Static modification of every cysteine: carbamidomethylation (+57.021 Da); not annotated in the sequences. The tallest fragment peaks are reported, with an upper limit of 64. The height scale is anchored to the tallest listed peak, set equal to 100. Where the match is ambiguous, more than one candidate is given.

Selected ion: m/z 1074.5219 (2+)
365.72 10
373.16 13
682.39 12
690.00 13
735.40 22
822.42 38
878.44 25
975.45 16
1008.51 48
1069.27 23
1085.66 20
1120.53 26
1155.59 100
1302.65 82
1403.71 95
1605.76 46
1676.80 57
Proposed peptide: AVATEADSTFFSVSSSDLVSK, probability 0.90
Mods: none
Precursor mass error: +1.0 ppm
Backbone bonds with an ion: 8 of 20
Protein match: Protein SUPPRESSOR OF K(+) TRANSPORT GROWTH DEFECT 1 (SKD1, Q9ZNT0)
Species: Arabidopsis thaliana
Order not fixed by the main ion series: A1-E5, D7-S8, S12-V13, S15-K21
Peak labels:
365.72 10 unknown
373.16 13 unknown
682.39 12 unknown
690.00 13 unknown
735.40 22 y7
822.42 38 y8
878.44 25 unknown
975.45 16 b10-18
1008.51 48 y10
1069.27 23 unknown
1085.66 20 unknown
1120.53 26 unknown
1155.59 100 y11
1302.65 82 y12
1403.71 95 y13
1605.76 46 y15
1676.80 57 y16

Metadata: The origin of the sample is Arabidopsis thaliana. Experimental condition: material: rosette leaf, StrepTactin affinity eluate. Peptides were generated by digestion with trypsin. Source instrument: Q Exactive.